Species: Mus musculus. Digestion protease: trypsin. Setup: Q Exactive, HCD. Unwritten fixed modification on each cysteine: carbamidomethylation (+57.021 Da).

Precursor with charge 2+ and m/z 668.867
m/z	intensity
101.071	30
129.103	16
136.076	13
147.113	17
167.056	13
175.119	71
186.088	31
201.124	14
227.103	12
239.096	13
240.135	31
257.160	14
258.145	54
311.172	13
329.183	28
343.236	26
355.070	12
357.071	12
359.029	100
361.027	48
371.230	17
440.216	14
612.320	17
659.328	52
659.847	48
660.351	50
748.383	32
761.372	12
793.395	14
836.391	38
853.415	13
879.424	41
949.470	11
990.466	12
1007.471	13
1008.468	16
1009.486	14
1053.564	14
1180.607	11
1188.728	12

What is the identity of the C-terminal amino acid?
That is arginine (R).

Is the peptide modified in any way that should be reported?
No.

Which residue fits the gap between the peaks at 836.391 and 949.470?
The difference is 113.079, which corresponds to leucine or isoleucine (L/I), residue mass 113.084.

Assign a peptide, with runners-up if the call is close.
VGTLSFCALGRR
Estimated probability: 90%

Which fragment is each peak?
129.10,a2
175.12,y1
240.14,b3-H2O
258.15,b3
371.23,b4
659.85,parent-H2O²⁺
660.35,parent-NH3²⁺
836.39,b8
949.47,b9
1180.61,y10